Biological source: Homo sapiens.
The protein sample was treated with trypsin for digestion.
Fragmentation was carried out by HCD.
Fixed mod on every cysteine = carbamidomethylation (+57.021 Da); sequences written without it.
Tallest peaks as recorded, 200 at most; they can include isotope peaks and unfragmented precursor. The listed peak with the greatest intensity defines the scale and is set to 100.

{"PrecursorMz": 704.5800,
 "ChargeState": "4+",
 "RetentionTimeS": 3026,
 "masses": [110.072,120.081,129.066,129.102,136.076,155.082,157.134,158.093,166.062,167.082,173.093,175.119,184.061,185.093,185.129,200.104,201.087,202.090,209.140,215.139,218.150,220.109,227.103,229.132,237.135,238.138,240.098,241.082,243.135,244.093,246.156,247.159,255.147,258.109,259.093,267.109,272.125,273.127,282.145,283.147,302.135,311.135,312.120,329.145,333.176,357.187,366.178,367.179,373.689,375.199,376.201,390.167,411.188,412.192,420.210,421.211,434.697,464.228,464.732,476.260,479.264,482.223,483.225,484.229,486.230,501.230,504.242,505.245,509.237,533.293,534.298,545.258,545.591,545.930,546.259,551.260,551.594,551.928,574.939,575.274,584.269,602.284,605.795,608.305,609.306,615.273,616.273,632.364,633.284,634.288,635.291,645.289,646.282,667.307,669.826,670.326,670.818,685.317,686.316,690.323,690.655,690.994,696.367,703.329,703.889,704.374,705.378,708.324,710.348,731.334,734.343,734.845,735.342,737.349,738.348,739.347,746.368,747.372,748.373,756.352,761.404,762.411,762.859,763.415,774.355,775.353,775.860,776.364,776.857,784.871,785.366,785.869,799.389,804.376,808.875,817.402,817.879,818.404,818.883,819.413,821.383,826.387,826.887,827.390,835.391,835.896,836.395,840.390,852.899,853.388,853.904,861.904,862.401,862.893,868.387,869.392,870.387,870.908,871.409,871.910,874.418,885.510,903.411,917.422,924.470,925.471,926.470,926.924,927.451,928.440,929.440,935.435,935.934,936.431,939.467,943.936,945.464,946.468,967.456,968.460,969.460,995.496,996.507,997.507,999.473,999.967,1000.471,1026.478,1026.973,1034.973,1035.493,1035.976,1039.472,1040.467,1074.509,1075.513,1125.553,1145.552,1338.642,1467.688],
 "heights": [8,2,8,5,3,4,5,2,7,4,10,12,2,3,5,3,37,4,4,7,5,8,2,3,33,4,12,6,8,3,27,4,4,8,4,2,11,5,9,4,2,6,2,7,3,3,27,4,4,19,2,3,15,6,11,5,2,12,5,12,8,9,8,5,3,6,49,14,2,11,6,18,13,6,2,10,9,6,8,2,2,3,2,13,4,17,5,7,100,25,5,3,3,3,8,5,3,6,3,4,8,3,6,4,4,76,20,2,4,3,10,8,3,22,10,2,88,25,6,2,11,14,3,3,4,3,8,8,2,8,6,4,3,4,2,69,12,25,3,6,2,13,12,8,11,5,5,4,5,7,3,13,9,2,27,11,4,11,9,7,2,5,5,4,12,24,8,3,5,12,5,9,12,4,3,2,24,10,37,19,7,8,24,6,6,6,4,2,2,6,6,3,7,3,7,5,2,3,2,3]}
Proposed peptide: VHELEEMVKDQETTAEQALEEEAR as its M+1 isotope
ID confidence: fairly high, 90%
Calculated mass: 2813.3025 Da
Share of listed intensity explained: 66%
Protein match: Rab11 family-interacting protein 4 (RAB11FIP4, Q86YS3)
Organism: Homo sapiens
Residues whose order the peaks leave open: V1-H2, K9-D10
Identified fragments:
110.072	imm H
155.082	TA-H2O internal
157.134	AL-CO internal
158.093	y1-NH3
173.093	TA internal
175.119	y1
185.129	AL internal
200.104	QA internal
201.087	AE internal
202.090	AE internal 13C
209.140	a2
215.139	EL-CO internal
229.132	y2-NH3
237.135	b2
238.138	b2 13C
240.098	QE-H2O internal
241.082	EE-H2O internal
243.135	EL internal
244.093	DQ internal
246.156	y2
247.159	y2 13C
258.109	QE internal
259.093	EE internal
267.109	HE internal
302.135	TAE internal
311.135	AEQ-H2O internal
329.145	AEQ internal
357.187	y3-H2O
366.178	b3
367.179	b3 13C
373.689	y6 2+
375.199	y3
376.201	y3 13C
434.697	b7 2+
464.228	y8-H2O 2+
464.732	y8-H2O 2+ 13C
479.264	b4
486.230	y4-H2O
501.230	KDQE internal
504.242	y4
505.245	y4 13C
509.237	HELE internal
605.795	b10 2+
608.305	b5
609.306	b5 13C
615.273	y5-H2O
616.273	y5-H2O 13C
633.284	y5
634.288	y5 13C
635.291	y5 13C2
669.826	b11 2+
670.326	b11 2+ 13C
690.323	b18 3+
690.655	b18 3+ 13C
690.994	b18 3+ 13C2
734.343	b12 2+
734.845	b12 2+ 13C
735.342	b12 2+ 13C2
737.349	b6
738.348	b6 13C
739.347	b6 13C2
746.368	y6
747.372	y6 13C
748.373	y6 13C2
775.860	b13-H2O 2+
776.364	b13-H2O 2+ 13C
784.871	b13 2+
785.366	b13 2+ 13C
785.869	b13 2+ 13C2
799.389	y7-H2O
817.402	y7
818.404	y7 13C
819.413	y7 13C2
826.387	b14-H2O 2+
826.887	b14-H2O 2+ 13C
827.390	b14-H2O 2+ 13C2
835.391	b14 2+
835.896	b14 2+ 13C
836.395	b14 2+ 13C2
840.390	a7
861.904	b15-H2O 2+
862.401	b15-H2O 2+ 13C
868.387	b7
869.392	b7 13C
870.387	b7 13C2
870.908	b15 2+
871.409	b15 2+ 13C
871.910	b15 2+ 13C2
926.924	b16-NH3 2+
927.451	y8-H2O
928.440	y8-NH3
929.440	y8-NH3 13C
935.435	b16 2+
935.934	b16 2+ 13C
936.431	b16 2+ 13C2
939.467	a8
945.464	y8
946.468	y8 13C
967.456	b8
968.460	b8 13C
969.460	b8 13C2
1034.973	b18 2+
1074.509	y9
1075.513	y9 13C
1145.552	y10
1338.642	b11
1467.688	b12